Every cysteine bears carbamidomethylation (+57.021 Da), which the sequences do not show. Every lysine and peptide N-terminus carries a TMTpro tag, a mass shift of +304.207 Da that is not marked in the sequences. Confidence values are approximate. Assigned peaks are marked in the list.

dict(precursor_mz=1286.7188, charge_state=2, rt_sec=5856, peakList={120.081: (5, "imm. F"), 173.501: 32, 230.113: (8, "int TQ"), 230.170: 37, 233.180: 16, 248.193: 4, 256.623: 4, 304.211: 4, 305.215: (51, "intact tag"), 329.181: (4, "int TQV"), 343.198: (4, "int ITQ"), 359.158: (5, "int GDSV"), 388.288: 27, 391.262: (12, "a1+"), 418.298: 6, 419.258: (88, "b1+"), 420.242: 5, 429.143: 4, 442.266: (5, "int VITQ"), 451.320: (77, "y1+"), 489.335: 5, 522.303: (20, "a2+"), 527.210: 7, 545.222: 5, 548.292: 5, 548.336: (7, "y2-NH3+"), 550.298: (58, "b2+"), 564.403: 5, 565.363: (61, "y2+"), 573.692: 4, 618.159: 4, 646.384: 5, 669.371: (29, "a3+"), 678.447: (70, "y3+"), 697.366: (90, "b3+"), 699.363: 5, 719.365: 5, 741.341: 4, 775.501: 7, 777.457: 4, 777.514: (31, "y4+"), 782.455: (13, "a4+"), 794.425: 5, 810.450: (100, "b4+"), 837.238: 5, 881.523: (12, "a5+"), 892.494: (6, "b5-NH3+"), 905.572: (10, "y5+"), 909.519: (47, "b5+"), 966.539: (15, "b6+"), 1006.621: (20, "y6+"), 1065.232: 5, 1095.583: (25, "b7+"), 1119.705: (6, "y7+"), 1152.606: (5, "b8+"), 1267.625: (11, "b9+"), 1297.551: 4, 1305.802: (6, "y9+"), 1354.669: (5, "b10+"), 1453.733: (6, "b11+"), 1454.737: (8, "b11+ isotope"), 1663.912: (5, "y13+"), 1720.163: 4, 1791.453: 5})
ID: NMFLVGEGDSVITQVLNK
Confidence in the match: confident
Mods: only the fixed ones | Explained intensity: 80% | Organism: Rattus norvegicus | Neutral mass: 2571.423 Da

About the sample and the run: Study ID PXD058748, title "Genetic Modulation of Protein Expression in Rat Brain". Sample source (organism): Rattus norvegicus. Digestion protease: trypsin. The measurements used Orbitrap Fusion as the mass spectrometer and HCD for fragmentation.